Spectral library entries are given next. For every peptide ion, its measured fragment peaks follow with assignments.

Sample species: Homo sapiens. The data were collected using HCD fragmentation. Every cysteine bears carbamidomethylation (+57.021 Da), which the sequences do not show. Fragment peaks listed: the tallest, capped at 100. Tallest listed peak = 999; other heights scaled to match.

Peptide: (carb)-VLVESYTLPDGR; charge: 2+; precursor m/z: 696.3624
(101.071 42);
(101.082 31);
(102.055 89) [immonium E];
(110.071 30);
(115.087 276) [a1];
(118.087 123);
(120.081 308);
(129.103 105);
(133.086 49);
(136.076 54) [immonium Y];
(143.081 561) [b1];
(147.113 29);
(175.119 30) [y1];
(185.164 176) [internal LV-CO];
(189.123 50);
(201.123 50) [internal VE-CO];
(213.160 145) [internal LV];
(215.138 48) [internal TL];
(229.118 178) [internal VE];
(232.140 697) [y2];
(241.082 34);
(243.133 24);
(247.108 28);
(256.165 999) [b2];
(259.093 87);
(262.120 30);
(270.106 26) [internal PDG];
(287.135 29);
(298.140 30);
(327.240 34) [a3];
(336.122 24);
(342.202 49) [internal LVE];
(351.669 44);
(355.233 350) [b3];
(380.179 33);
(414.690 143);
(427.194 106) [y4-NH3];
(444.220 422) [y4];
(463.182 40);
(484.275 37) [b4];
(555.301 71);
(557.303 153) [y5];
(632.229 25);
(658.352 250) [y6];
(666.978 32);
(782.381 35);
(792.303 27);
(821.400 124);
(828.362 51);
(846.376 110);
(908.449 324) [y8];
(909.440 154);
(922.497 31);
(1019.470 87) [y9-H2O];
(1024.988 29);
(1037.486 325) [y9];
(1039.479 41);
(1074.491 28);
(1136.549 46) [y10];
(1137.542 85);
(1357.458 27)
ID confidence: 0.99

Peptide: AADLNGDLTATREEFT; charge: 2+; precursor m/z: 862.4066
(120.066 27) [y1];
(120.081 340) [immonium F];
(129.102 162);
(136.075 31);
(141.066 33);
(143.081 356) [b2];
(147.112 37);
(153.077 173);
(157.108 26);
(159.091 87);
(172.071 67) [internal NG];
(175.118 71);
(181.072 350);
(186.123 25);
(195.076 31);
(201.123 195) [internal DL-CO];
(217.133 24);
(226.117 24);
(226.155 32);
(228.135 66) [internal LN];
(229.118 113) [internal DL];
(230.077 32);
(243.128 115);
(244.166 102);
(245.125 31);
(249.122 37) [y2-H2O];
(258.108 999) [b3];
(267.134 89) [y2];
(271.121 26);
(273.119 25);
(287.098 74) [internal NGD];
(288.149 66);
(296.150 143);
(324.146 151);
(325.185 24);
(343.160 109) [internal DLN];
(343.198 133) [a4];
(350.126 129);
(367.153 101);
(371.193 32) [b4];
(372.262 27);
(373.187 96);
(400.183 36) [internal DLNG];
(402.125 25);
(419.183 28);
(426.202 68);
(441.216 25);
(468.208 28) [b5-NH3];
(469.201 29);
(472.257 36);
(490.200 77);
(525.229 23);
(539.283 63);
(544.310 67);
(559.279 23);
(575.204 24);
(587.275 35);
(603.280 26);
(611.279 27);
(640.257 24) [b7-NH3];
(663.318 23) [y5-H2O];
(681.321 97) [y5];
(688.324 31);
(719.313 25);
(747.307 114);
(748.320 31);
(764.344 28);
(772.906 23);
(774.342 35);
(782.364 143) [y6];
(789.355 33);
(790.357 287);
(798.468 157);
(801.418 29);
(819.465 25);
(820.466 74);
(835.389 27) [y7-H2O];
(845.306 148);
(845.445 30);
(853.398 266) [y7];
(864.318 114);
(864.487 55);
(948.464 23);
(954.454 337) [y8];
(1067.538 275) [y9];
(1088.499 22);
(1114.556 24);
(1182.554 101) [y10];
(1183.569 106);
(1235.557 23);
(1239.583 269) [y11];
(1249.576 28);
(1336.601 63) [y12-NH3];
(1340.651 28);
(1353.630 235) [y12];
(1354.624 252) [y12 iso1];
(1357.707 143);
(1358.710 143);
(1467.709 30);
(1582.762 23)
ID confidence: 0.98

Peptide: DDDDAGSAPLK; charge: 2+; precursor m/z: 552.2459
(120.082 32);
(129.102 89) [y1-H2O];
(147.113 190) [y1];
(151.263 29);
(157.873 28);
(159.076 42) [internal SA];
(167.056 42);
(183.148 49) [internal PL-CO];
(185.044 31);
(185.056 457);
(194.652 32);
(203.066 474) [a2];
(211.144 46) [internal PL];
(213.992 47);
(221.084 52);
(225.042 88);
(229.152 30);
(231.061 713) [b2];
(239.096 324);
(239.116 40);
(240.096 164);
(241.092 48);
(248.857 33);
(263.553 35);
(280.052 37);
(299.062 73);
(328.076 85) [b3-H2O];
(333.282 42);
(346.087 313) [b3];
(355.068 55);
(357.249 796) [y3];
(428.286 196) [y4];
(443.107 52) [b4-H2O];
(454.972 863);
(461.113 169) [b4];
(464.966 176);
(479.978 229);
(480.967 88);
(490.959 204);
(496.984 145);
(515.318 180) [y5];
(532.148 49) [b5];
(572.188 48);
(572.339 999) [y6];
(643.374 571) [y7];
(707.622 70);
(758.404 559) [y8];
(873.428 607) [y9]
ID confidence: 0.99

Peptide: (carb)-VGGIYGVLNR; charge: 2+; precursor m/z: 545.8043
(81.428 14);
(84.045 17);
(84.081 63);
(86.097 999) [immonium L/I];
(87.056 17) [immonium N];
(89.060 18);
(96.185 14);
(102.055 24);
(108.828 14);
(110.072 14);
(112.087 80) [immonium R-NH3];
(115.087 625) [a1];
(116.071 16);
(118.086 21);
(120.081 130);
(122.405 15);
(127.087 19);
(129.102 342) [internal GV-CO];
(130.086 20);
(136.076 563) [immonium Y];
(142.510 16);
(143.081 336) [b1];
(143.117 111);
(147.113 22);
(157.097 479) [internal GV];
(158.093 36) [y1-NH3];
(175.086 26);
(175.119 252) [y1];
(199.181 64);
(200.103 359) [b2];
(200.139 133) [internal LN-CO];
(214.118 182);
(215.117 18);
(217.000 16);
(225.159 17);
(227.175 34);
(228.133 76) [internal LN];
(242.186 31);
(255.108 17);
(257.124 835) [b3];
(270.181 455) [internal GVL];
(272.135 86) [y2-NH3];
(286.154 16);
(289.161 67) [y2];
(299.208 105);
(302.113 22);
(318.619 22);
(320.160 34) [internal YGV];
(327.617 212);
(342.214 104) [a4];
(350.619 142);
(360.139 90);
(370.209 91) [b4];
(374.136 92);
(383.142 211);
(385.217 26) [y3-NH3];
(392.138 426);
(402.247 118) [y3];
(406.135 202);
(415.140 371);
(423.155 26);
(441.669 68);
(451.161 79);
(455.667 33);
(464.673 519);
(465.240 33);
(473.669 29);
(478.242 16);
(496.672 261);
(500.693 34);
(501.312 64) [y4];
(514.208 195);
(518.880 16);
(558.336 428) [y5];
(636.234 30);
(636.339 29);
(681.409 18);
(700.226 30);
(704.378 24) [y6-NH3];
(705.359 28);
(721.397 794) [y6];
(723.385 166);
(747.264 26);
(751.435 53);
(765.275 76);
(824.426 161);
(834.486 24) [y7];
(891.489 36);
(928.323 32);
(937.488 24);
(948.525 305) [y9]
ID confidence: 0.99